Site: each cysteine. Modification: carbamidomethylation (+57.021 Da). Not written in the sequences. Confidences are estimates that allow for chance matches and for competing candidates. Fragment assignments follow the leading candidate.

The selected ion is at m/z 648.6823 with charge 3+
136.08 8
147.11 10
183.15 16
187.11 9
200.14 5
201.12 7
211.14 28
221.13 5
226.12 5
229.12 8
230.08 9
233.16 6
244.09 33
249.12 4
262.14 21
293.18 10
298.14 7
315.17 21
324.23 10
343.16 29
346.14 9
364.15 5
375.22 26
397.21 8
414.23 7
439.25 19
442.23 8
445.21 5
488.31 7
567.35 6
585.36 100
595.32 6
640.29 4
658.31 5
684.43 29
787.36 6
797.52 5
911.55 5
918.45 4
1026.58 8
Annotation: 147.11 y1, 262.14 y2, 375.22 y3, 488.31 y4, 585.36 y5, 293.18 y5^2, 684.43 y6, 797.52 y7, 911.55 y8, 1026.58 y9, 244.09 b3, 343.16 b4, 442.23 b5, 658.31 b7, 918.45 b9, 567.35 y5-H2O, 640.29 b7-H2O, 787.36 b8-H2O, 315.17 a4, 414.23 a5, 183.15 int(PL-CO), 201.12 int(ID-CO), 211.14 int(PL), 221.13 int(TF-CO), 229.12 int(ID), 230.08 int(DN), 249.12 int(TF), 324.23 int(PLL), 346.14 int(DTF-H2O), 364.15 int(DTF), 439.25 int(PLLD)
Peptide matches:
1) AGDVVDTFIDNLVPLLDK	99%
Modifications: none | Molecular formula: C88H142N20O29 | Precursor error: -0.0 ppm | Source protein: 6-phosphogluconate dehydrogenase, decarboxylating (gnd, B6ERV5) | Location: 76-93 | Species: Aliivibrio salmonicida

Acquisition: Biological source: Aliivibrio salmonicida LFI1238. Sample conditions: strain: LFI1238; medium: minimal medium with 1% beta-chitin as sole carbon source; time: mid-exponential phase. Peptides were produced with trypsin as the protease. Instrument: Q Exactive (fragmentation by HCD).